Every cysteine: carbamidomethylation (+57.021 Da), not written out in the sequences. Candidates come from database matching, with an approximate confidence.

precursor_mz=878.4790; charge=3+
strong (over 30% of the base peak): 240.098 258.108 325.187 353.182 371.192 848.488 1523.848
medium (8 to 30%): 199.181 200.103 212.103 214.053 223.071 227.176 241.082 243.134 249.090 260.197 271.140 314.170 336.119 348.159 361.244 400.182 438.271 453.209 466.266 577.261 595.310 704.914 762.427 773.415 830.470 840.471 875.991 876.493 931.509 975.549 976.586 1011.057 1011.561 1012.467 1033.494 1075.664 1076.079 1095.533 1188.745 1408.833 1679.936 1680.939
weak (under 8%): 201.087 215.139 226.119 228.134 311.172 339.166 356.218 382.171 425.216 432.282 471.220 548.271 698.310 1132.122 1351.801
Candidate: EQIIEAAQAGVN[Deamidated]GYIVKPFTAATLK
Probability: 0.99
PTMs: deamidation on N12
Elemental formula: C120H193N29O37
Calculated monoisotopic mass: 2632.4112 Da
Mass error: +1.5 ppm
Explained intensity: 75%
Bonds covered: 14 of 24
Observed mass: 2632.415 Da
Labelled peaks:
mz,ion
199.181,internal-II-CO
200.103,internal-AQ
201.087,internal-EA
215.139,internal-TL
227.176,internal-II
228.134,internal-AGV
240.098,b2-H2O
241.082,b2-NH3
243.134,internal-IE
258.108,b2
260.197,y2
271.140,internal-AAQ
314.170,internal-IEA
336.119,internal-N[Deamidated]GY
353.182,b3-H2O
356.218,internal-IIE
361.244,y3
371.192,b3
400.182,internal-EAAQ
432.282,y4
466.266,b4-H2O
595.310,b5-H2O
704.914,y13 2+
762.427,y14 2+
830.470,y8-H2O
840.471,y16 2+
848.488,y8
875.991,y17 2+
876.493,y17 2+ iso1
931.509,y18-NH3 2+
976.586,y9
1011.057,y20 2+
1011.561,y20 2+ iso1
1132.122,y22 2+
1188.745,y11
1351.801,y12
1408.833,y13
1523.848,y14
1679.936,y16
1680.939,y16 iso1

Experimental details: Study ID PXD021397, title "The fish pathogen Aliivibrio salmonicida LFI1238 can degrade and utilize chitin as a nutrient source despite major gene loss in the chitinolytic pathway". organism=Aliivibrio salmonicida LFI1238. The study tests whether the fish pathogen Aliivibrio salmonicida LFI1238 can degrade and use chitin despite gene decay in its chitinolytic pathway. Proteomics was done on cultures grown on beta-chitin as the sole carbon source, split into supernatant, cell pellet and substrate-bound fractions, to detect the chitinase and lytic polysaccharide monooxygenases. Sample conditions: strain: LFI1238; medium: minimal medium with 1% beta-chitin as sole carbon source; time: mid-exponential phase. Proteolytic enzyme: trypsin. Instrument used: Q Exactive. Fragmentation used: HCD.